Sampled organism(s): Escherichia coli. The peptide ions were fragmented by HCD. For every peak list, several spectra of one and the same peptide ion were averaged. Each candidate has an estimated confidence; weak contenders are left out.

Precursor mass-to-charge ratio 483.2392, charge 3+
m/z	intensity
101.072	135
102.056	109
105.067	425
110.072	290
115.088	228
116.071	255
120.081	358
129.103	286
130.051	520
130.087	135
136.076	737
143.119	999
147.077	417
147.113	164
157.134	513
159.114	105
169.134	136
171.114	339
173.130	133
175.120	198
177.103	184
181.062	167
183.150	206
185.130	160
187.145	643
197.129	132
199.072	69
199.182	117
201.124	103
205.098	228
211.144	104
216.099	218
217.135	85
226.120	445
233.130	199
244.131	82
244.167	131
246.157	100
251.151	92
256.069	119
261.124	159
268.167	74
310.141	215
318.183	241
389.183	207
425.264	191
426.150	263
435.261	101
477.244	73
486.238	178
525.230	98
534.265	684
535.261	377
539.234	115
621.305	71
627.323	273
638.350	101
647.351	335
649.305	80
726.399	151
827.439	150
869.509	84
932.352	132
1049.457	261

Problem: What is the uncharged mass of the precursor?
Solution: A neutral mass of 1446.696 Da follows from (m/z − 1.00728) × 3.

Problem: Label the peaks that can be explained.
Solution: 175.120 y1; 425.264 y3; 627.323 y5; 726.399 y6; 827.439 y7; 1049.457 y8; 525.230 y8^2; 185.130 b2; 268.167 b3-18; 157.134 a2; 110.072 immonium H

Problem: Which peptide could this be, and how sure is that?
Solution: ALTIC(+119.00)TVSDHIR
Reliability: 0.99